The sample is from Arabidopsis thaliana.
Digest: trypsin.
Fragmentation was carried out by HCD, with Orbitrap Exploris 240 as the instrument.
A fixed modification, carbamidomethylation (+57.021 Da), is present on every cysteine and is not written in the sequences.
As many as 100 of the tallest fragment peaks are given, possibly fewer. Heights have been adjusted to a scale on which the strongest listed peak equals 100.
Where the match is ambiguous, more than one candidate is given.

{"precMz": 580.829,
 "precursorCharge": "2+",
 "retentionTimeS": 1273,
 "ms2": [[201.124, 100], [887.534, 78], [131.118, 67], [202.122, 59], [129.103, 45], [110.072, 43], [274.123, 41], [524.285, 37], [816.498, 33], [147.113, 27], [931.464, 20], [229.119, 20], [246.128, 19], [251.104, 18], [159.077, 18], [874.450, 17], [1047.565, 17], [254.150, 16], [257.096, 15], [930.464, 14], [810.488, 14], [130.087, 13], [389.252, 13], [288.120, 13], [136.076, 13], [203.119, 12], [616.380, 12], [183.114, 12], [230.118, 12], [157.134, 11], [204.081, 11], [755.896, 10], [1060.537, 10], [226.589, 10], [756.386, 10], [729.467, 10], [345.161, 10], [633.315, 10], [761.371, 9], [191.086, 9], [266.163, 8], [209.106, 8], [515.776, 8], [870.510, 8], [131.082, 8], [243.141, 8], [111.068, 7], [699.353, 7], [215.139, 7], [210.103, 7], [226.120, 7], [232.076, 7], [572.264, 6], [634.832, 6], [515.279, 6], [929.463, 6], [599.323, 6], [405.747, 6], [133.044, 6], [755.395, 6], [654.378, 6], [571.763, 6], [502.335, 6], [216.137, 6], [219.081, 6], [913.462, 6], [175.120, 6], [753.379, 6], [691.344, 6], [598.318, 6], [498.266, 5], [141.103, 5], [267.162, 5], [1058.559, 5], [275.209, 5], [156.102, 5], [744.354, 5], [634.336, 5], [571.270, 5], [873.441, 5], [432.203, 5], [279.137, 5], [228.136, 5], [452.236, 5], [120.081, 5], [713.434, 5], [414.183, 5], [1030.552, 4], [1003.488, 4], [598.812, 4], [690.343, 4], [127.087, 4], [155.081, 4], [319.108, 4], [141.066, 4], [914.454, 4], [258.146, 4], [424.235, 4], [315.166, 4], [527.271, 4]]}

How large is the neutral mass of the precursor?
1159.643 Da, i.e. (m/z − 1.00728) × 2.

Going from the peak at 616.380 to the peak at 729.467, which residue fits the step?
The distance between the peaks is 113.087, which fits the residue mass of leucine or isoleucine (L/I), 113.084.

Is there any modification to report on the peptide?
No.

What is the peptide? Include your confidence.
- LCASLNINKK [99%]

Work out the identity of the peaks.
887.534 [y8] | 129.103 [y1-H2O] | 274.123 [b2] | 524.285 [y9^2+] | 816.498 [y7] | 147.113 [y1] | 246.128 [a2] | 1047.565 [y9] | 130.087 [y1-NH3] | 389.252 [y3] | 616.380 [y5] | 729.467 [y6] | 345.161 [b3] | 515.776 [y9-NH3^2+] | 870.510 [y8-NH3] | 515.279 [y9-H2O^2+] | 133.044 [Imm-C(cam)] | 502.335 [y4] | 275.209 [y2] | 414.183 [b4-H2O] | 319.108 [int CAS] | 315.166 [int SLN] | 527.271 [b5-H2O]

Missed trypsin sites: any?
Total missed: 1 (after K9).